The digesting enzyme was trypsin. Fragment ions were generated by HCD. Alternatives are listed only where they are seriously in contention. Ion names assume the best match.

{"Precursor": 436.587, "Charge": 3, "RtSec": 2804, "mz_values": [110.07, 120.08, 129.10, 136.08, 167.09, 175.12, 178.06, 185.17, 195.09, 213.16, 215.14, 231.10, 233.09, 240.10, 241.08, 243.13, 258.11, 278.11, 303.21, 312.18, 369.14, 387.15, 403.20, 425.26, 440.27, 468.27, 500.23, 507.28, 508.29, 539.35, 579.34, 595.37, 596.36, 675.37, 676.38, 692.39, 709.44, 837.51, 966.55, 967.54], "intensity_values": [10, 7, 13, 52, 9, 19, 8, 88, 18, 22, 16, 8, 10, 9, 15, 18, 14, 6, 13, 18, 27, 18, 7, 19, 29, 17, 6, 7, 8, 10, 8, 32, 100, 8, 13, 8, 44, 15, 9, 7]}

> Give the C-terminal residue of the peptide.
Lysine, K.

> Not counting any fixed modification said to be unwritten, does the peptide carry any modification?
No, there is none to report.

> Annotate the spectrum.
110.07 imm. H
129.10 y1-H2O
185.17 a2
213.16 b2
215.14 int. LE-CO
240.10 int. EQ-H2O
243.13 int. LE
258.11 int. EQ
303.21 y2
369.14 int. EEQ-H2O
387.15 int. EEQ
440.27 y3
500.23 int. LEEQ
579.34 y5-NH3
596.36 y5
837.51 y7
966.55 y8

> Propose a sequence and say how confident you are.
VLEEQIGVHRK
How sure: 0.99

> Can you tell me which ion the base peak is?
The peak at m/z 596.36 is assigned to y5, which represents the last 5 residues (GVHRK), charge 1+.

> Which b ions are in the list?
b2.